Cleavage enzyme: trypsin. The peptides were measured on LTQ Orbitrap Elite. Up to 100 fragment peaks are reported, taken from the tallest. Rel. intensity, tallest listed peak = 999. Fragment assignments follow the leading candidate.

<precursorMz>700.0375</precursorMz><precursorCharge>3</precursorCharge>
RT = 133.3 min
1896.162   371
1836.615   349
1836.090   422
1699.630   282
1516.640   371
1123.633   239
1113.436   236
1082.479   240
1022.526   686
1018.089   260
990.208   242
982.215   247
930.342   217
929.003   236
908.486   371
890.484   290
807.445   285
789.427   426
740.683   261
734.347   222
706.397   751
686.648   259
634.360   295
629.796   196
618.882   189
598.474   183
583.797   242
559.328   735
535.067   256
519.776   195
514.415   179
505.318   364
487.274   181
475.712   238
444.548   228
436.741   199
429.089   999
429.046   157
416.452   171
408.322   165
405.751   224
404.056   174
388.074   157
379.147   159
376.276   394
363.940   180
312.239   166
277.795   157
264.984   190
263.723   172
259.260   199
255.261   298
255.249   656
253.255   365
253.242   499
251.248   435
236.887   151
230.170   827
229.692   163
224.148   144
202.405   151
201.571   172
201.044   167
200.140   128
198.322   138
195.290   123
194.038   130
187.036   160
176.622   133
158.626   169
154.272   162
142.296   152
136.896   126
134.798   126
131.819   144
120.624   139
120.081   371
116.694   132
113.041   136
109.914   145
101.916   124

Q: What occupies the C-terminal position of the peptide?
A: K, lysine.

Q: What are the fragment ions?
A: 376.276: y1 +K[TMT6plex] | 505.318: y2 +E | 634.360: y3 +E | 559.328: b3 +[TMT6plex]-ISE | 706.397: b4 +F | 807.445: b5 +T | 908.486: b6 +T | 1022.526: b7 +N | 789.427: b5-H2O | 890.484: b6-H2O | 120.081: F immonium | 230.170: cleaved tag

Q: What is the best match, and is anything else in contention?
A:
1. [TMT6plex]-ISEFTTNLAEEEEK[TMT6plex] (prob. 99%)

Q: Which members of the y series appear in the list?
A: y1, y2 and y3.

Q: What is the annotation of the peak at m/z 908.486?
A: The ion b6 gives the peak at m/z 908.486; it corresponds to the first 6 residues (ISEFTT), charge 1+.